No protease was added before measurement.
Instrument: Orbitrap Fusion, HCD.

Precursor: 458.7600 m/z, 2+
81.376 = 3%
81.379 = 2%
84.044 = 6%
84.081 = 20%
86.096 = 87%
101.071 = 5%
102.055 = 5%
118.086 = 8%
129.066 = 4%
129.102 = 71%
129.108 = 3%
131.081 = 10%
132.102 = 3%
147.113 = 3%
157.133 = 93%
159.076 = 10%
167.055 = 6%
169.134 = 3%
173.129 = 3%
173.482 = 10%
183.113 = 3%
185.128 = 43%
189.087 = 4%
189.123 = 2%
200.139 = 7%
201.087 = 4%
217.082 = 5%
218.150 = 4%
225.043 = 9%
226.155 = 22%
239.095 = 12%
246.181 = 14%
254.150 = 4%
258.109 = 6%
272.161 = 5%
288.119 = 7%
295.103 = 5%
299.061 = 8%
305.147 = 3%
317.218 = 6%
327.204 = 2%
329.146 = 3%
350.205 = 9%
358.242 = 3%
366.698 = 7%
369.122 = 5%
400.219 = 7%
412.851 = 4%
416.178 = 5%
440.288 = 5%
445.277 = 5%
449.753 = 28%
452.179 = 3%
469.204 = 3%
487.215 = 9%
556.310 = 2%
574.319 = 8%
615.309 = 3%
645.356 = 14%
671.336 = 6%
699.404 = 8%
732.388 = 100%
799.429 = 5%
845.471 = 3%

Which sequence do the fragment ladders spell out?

Precursor at m/z 458.7600 and 2+, hence neutral mass 915.505 Da.

In the y series, reading runs from the C-terminus and begins at water plus a proton (19.018):
y1 118.086: +99.068 = V
y2 246.181: +128.095 = K
y3 317.218: +71.037 = A
y4 445.277: +128.059 = Q
y5 574.319: +129.042 = E
y6 645.356: +71.037 = A
y7 732.388: +87.032 = S
y8 845.471: +113.083 = L/I
What is left from the last y ion to MH+: 71.04 = A

The b ions, taken from the N-terminus, build up from a proton (1.007):
b2 185.128: +184.121 = a gap consistent with A + L/I
b3 272.161: +87.033 = S
b(n) 671.336: +399.175 = unidentified residues
b(n) 799.429: +128.093 = K
Final b -> MH+ less water: 99.07 = V

Assigned peptide ALSAEQAKV, theoretical mass 915.503 Da. The steps do not tell L from I, so the letters chosen there are not shown by the ladders.

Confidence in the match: 99%
Peak assignments: imm E-H2O = 84.044 | imm K-NH3 = 84.081 | imm L/I = 86.096 | imm Q = 101.071 | imm E = 102.055 | y1 = 118.086 | int. SA-CO = 131.081 | a2 = 157.133 | int. SA = 159.076 | b2 = 185.128 | int. AK = 200.139 | int. AE = 201.087 | y2 = 246.181 | b3-H2O = 254.150 | int. EQ = 258.109 | b3 = 272.161 | int. SAE = 288.119 | y3 = 317.218 | int. AEQ = 329.146 | y7^2 = 366.698 | b8^2 = 400.219 | int. SAEQ = 416.178 | y4 = 445.277 | parent-H2O^2 = 449.753 | y5-H2O = 556.310 | y5 = 574.319 | y6 = 645.356 | b7 = 671.336 | y7 = 732.388 | b8 = 799.429 | y8 = 845.471